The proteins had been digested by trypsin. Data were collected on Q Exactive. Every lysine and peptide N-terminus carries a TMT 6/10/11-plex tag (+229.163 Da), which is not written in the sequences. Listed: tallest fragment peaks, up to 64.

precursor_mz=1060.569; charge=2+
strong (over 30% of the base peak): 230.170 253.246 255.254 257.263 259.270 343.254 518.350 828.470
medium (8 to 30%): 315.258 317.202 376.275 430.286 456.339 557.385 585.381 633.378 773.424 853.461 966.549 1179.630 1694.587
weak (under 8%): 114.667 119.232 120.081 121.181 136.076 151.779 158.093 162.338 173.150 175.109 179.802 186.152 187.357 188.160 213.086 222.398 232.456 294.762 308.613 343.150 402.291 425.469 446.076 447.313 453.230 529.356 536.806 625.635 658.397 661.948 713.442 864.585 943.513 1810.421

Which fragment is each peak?
y1 +K = 376.28, y2 +A = 447.31, y3 +A = 518.35, y4 +D = 633.38, y6 +GY = 853.46, y7 +L = 966.55, b1 +L = 343.25, b2 +L = 456.34, b3 +E = 585.38, b4 +Q = 713.44, b5 +D = 828.47, y2-NH3 = 430.29, a1 = 315.26, a3 = 557.39, immonium Y = 136.08, cleaved tag = 230.17

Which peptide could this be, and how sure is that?
LLEQDNPDLGYDAAK
Confidence: 0.99

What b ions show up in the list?
b1, b2, b3, b4 and b5.

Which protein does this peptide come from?
Chaperonin CPN60-2, mitochondrial (KIW84_064624, A0A9D5ABC0, Pisum sativum), residues 500 to 514; it is shared, with other genes numbering 1.

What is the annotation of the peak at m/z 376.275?
The m/z 376.275 peak is y1, meaning the last residue (K), charge 1+.

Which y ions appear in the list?
y1, y2, y3, y4, y6 and y7.